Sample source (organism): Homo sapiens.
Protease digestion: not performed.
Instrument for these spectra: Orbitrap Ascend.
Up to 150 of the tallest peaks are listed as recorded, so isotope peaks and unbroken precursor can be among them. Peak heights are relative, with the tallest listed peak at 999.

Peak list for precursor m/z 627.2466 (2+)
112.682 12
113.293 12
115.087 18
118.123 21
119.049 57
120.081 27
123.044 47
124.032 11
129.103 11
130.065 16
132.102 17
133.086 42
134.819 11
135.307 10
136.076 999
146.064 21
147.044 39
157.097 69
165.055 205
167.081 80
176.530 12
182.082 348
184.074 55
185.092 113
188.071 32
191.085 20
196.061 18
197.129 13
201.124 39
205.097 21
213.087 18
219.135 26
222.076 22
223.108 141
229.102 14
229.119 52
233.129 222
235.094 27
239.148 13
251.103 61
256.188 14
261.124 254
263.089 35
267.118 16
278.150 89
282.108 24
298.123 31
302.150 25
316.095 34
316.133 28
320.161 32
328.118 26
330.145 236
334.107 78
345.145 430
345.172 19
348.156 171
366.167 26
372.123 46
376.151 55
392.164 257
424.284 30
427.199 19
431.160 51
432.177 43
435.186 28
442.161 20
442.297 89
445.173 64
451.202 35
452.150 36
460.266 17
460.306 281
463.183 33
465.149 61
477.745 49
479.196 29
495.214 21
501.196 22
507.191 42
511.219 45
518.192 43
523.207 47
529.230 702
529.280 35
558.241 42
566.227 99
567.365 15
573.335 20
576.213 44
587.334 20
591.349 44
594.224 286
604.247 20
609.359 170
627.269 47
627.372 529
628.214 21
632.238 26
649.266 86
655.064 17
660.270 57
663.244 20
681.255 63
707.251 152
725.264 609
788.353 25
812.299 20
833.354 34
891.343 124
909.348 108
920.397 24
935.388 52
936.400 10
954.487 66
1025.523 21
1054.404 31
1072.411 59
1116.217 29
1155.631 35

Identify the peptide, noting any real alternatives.
MSDPYMPSYY [near certain]

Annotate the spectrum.
m/z 136.076: imm(Y)
m/z 157.097: internal-PS-CO
m/z 167.081: internal-PS-H2O
m/z 182.082: y1
m/z 185.092: internal-PS
m/z 191.085: a2
m/z 213.087: internal-DP
m/z 223.108: internal-SY-CO
m/z 229.102: internal-MP
m/z 233.129: internal-PY-CO
m/z 251.103: internal-SY
m/z 261.124: internal-PY
m/z 298.123: internal-MPS-H2O
m/z 316.095: b3-H2O
m/z 316.133: internal-MPS
m/z 330.145: internal-PSY-H2O
m/z 334.107: b3
m/z 345.145: y2
m/z 348.156: internal-PSY
m/z 376.151: internal-DPY
m/z 392.164: internal-PYM
m/z 431.160: b4
m/z 432.177: y3
m/z 463.183: internal-SDPY
m/z 479.196: internal-YMPS
m/z 507.191: internal-DPYM
m/z 511.219: y4-H2O
m/z 529.230: y4
m/z 566.227: a5
m/z 576.213: b5-H2O
m/z 594.224: b5
m/z 660.270: y5
m/z 707.251: b6-H2O
m/z 725.264: b6
m/z 891.343: b8-H2O
m/z 909.348: b8
m/z 1054.404: b9-H2O
m/z 1072.411: b9

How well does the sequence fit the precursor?
The m/z calculates to 627.2463, so the error is +0.5 ppm.

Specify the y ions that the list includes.
y1, y2, y3, y4 and y5.